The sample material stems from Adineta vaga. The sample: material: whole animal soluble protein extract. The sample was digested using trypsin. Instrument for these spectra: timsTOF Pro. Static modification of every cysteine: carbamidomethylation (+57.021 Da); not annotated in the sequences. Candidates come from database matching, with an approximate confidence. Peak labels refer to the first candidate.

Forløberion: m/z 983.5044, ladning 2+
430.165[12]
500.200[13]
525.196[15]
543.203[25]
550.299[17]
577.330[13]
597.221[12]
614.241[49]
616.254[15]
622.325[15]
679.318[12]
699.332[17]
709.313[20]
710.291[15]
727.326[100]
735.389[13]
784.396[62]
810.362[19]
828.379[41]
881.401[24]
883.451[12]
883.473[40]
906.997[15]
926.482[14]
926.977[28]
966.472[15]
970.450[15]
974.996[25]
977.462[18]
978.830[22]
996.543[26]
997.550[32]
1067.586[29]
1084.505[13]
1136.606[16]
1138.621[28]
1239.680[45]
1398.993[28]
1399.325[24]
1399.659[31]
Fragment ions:
550.299	y4
784.396	y6 +YA
883.473	y7 +V
996.543	y8 +I
1067.586	y9 +A
1138.621	y10 +A
1239.680	y11 +T
926.482	y17^2
543.203	b5
614.241	b6 +A
727.326	b7 +I
828.379	b8 +T
970.450	b10 +AA
525.196	b5-18
597.221	b6-17
709.313	b7-18
710.291	b7-17
810.362	b8-18
881.401	b9-18
1399.659	b14-17
699.332	a7
974.996	prec-17^2
500.200	PDTDA internal
926.977	y17^2 13C
997.550	y8 13C
Peptide: NPDTDAITAAIVYADFLR 70%; alternatively NPDTDAITAALVYADFLR 30%